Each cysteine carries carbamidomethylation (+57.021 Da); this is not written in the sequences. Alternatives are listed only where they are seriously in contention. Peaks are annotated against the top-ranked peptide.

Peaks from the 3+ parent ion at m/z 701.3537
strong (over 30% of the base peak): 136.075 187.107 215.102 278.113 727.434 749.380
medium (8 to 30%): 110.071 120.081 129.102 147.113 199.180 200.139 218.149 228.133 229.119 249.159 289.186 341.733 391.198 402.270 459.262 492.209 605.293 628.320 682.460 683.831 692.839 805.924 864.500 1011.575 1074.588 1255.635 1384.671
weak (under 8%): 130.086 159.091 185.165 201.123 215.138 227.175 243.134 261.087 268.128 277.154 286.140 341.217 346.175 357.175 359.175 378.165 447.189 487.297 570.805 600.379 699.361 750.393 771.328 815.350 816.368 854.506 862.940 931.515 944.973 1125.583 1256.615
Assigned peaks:
* 136.075 = immonium Y
* 187.107 = a2
* 278.113 = YN internal
* 727.434 = y7
* 749.380 = y13++
* 215.102 = b2
* 628.320 = y11++
* 692.839 = y12++
* 683.831 = y12-H2O++
* 805.924 = y14++
* 120.081 = immonium F
* 147.113 = y1
* 1255.635 = y11
* 200.139 = y2-H2O
* 391.198 = YNL internal
* 402.270 = y4
* 129.102 = y1-H2O
* 228.133 = NL internal
* 218.149 = y2
* 605.293 = b5
* 1384.671 = y12
* 199.180 = LL-CO internal
* 864.500 = y8
* 110.071 = immonium H
* 229.119 = LD internal
* 492.209 = b4
* 289.186 = y3
* 130.086 = y1-NH3
* 570.805 = y10++
* 378.165 = b3
* 201.123 = y2-NH3
* 215.138 = LE-CO internal
* 227.175 = LL internal
* 341.217 = NLL internal
* 862.940 = y15++
* 243.134 = LE internal
Plausible peptides: {"DVYNLLEN[Deamidated]EFHPLDLAAK": 0.99}
Explained intensity: 77%; Bond coverage: 13 of 17; Residues the ladder does not order: D1-V2, E9-F10, P12-D14

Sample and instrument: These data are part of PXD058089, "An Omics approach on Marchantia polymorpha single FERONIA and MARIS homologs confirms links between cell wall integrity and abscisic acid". The biological source of the sample is Marchantia polymorpha. Conditions of this sample: run type: fraction series; material: thallus with rhizoids; pooled conditions: Tak-1, Tak-2, Mpfer-1, Mpmri-1; extract: strong cation exchange fractionation; fraction: SCX fraction 7. Protein digestion was performed with trypsin. Instrument: Q Exactive Plus (fragmentation by HCD).